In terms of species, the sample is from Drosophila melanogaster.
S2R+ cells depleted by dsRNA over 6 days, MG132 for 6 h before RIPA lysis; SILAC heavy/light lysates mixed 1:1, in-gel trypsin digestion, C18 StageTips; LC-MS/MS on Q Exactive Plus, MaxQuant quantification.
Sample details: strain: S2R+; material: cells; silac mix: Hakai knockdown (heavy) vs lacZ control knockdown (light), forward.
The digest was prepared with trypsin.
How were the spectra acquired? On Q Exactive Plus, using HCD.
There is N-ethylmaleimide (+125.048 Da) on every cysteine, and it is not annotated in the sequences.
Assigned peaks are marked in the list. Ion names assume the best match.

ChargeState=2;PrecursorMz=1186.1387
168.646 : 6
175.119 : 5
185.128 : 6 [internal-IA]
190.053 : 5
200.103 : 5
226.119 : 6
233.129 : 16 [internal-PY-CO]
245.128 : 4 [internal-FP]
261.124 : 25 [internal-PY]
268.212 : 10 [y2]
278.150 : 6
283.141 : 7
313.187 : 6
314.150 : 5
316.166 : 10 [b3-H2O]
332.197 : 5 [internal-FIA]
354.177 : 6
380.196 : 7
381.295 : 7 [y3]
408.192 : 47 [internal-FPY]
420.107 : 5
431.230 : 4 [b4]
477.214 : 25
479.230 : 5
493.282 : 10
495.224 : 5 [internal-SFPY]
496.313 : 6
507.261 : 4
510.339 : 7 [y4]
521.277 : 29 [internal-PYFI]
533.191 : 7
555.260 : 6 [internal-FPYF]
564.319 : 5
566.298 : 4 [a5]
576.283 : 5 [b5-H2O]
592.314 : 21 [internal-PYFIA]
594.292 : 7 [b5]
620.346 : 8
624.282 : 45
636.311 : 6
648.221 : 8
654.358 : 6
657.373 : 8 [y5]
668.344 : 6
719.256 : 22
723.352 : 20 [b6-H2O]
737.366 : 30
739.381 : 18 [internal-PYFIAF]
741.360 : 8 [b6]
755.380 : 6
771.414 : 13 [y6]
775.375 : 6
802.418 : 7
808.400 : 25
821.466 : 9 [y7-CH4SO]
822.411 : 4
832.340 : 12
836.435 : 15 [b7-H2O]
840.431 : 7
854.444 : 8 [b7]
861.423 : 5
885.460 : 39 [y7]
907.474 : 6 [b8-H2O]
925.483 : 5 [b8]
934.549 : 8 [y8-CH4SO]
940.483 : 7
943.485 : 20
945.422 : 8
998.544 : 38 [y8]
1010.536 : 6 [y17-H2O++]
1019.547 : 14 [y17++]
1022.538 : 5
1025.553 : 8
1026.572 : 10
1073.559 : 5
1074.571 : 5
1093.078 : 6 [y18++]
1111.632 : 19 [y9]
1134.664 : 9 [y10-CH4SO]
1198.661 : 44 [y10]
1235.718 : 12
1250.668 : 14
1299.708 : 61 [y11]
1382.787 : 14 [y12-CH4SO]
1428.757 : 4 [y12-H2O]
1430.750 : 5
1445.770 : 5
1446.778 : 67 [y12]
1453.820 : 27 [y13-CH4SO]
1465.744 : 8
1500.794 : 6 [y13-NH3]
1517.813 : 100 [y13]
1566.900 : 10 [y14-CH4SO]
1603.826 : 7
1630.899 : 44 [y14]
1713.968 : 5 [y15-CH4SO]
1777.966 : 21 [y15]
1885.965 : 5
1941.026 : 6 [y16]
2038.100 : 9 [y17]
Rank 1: VSFPYFIAFTSLLNNM[Oxidation]ELIK[Label:13C(6)15N(2)] (good, 90%)
Modifications: oxidation on M16 and a heavy SILAC label on K20 | Elemental formula: C107[13C]6H171N21[15N]2O30S | Monoisotopic mass: 2370.2425 Da | Precursor error: +8.6 ppm | Matched intensity: 66% | Bond coverage: 17 of 19 | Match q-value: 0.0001 | Residues the ladder does not order: V1-S2, I19-K20